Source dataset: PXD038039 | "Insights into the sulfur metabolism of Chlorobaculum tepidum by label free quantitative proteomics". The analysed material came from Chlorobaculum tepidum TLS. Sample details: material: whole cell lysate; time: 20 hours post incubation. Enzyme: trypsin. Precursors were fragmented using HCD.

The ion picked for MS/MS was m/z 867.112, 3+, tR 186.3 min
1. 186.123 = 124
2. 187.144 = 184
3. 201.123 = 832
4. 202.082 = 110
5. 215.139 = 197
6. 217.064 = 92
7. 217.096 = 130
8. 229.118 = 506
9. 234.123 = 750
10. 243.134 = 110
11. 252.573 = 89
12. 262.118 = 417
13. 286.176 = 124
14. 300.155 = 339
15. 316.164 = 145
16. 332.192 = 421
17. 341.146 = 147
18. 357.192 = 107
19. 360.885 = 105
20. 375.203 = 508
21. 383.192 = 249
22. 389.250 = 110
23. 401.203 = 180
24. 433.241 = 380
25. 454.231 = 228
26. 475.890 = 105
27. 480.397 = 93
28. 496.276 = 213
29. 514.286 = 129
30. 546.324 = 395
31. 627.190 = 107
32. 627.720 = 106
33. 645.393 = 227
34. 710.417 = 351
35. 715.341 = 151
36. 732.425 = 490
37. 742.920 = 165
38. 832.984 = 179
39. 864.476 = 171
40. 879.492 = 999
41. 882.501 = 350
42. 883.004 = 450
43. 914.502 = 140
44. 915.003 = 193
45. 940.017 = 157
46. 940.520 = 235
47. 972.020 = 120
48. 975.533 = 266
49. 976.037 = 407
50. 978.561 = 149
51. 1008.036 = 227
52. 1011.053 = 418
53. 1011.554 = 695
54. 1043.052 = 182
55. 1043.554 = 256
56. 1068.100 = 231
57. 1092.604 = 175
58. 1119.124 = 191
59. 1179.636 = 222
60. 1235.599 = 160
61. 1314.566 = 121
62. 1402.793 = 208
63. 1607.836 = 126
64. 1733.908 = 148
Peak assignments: 332.19 is y4, 433.24 is y5 +T, 546.32 is y6 +L, 645.39 is y7 +V, 732.43 is y8 +S, 879.49 is y9 +F, 978.56 is y10 +V, 1092.60 is y11 +N, 1179.64 is y12 +S, 262.12 is b2 +NF, 375.20 is b3 +I, 1235.60 is b11, 201.12 is y2-NH3, 357.19 is b3-H2O, 715.34 is b6-H2O, 234.12 is a2
ID: NFIEQTIFGNANASNVFSVLTGGAK
P(correct): 99%
Molecular formula: C116H179N31O37
Calculated monoisotopic mass: 2598.3078 Da
Backbone bonds with an ion: 12 of 24
Observed mass: 2598.314 Da
Probable second peptide in the scan: DLATLAADTGSVPPRLEM(+15.99)LLETLR, 3+, precursor 866.80. Ions: 229.12 is b2, 300.16 is b3, 389.25 is y3, 401.20 is b4, 514.29 is b5